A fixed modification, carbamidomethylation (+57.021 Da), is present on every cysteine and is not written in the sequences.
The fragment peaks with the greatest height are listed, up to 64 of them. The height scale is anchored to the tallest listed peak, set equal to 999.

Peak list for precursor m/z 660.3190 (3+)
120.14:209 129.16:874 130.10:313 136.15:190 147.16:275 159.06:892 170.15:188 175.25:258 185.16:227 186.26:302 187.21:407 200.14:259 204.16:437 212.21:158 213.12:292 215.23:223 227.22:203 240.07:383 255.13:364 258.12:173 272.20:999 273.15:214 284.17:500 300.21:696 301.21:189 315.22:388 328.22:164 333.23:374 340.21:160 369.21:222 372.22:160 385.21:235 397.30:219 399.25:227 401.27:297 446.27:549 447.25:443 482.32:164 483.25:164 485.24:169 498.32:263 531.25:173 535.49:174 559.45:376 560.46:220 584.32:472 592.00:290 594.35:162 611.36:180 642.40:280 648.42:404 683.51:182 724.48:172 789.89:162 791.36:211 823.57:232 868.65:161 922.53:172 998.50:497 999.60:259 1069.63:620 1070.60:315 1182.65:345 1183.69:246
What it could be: {"EQWGKLTDDDMTIIEGK": 0.99}
Modified residues: none; Chemical formula: C85H135N21O31S; Precursor mass error: -0.1 ppm; Intensity explained: 29%; Backbone bonds with an ion: 7 of 16; Measured neutral mass: 1977.935 Da; Order not shown by the fragments: E1-Q2, W3-D10, M11-T12
Explained peaks: 129.16 is y1-H2O | 147.16 is y1 | 159.06 is immonium W | 186.26 is y2-H2O | 204.16 is y2 | 240.07 is b2-H2O | 258.12 is b2 | 315.22 is b5^2 or y3-H2O | 333.23 is y3 | 446.27 is y4 | 559.45 is y5 | 642.40 is y6-H2O | 724.48 is b6-H2O | 791.36 is y7

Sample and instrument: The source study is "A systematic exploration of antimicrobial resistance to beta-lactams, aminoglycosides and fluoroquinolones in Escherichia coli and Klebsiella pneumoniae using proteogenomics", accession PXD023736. Organism(s): Escherichia coli. Conditions of this sample: material: cell pellet; medium: Mueller-Hinton II broth; time: overnight culture. Cleaved with trypsin. Setup: Orbitrap Fusion Lumos, HCD. Low-resolution MS/MS; allow 0.5 m/z on fragment masses.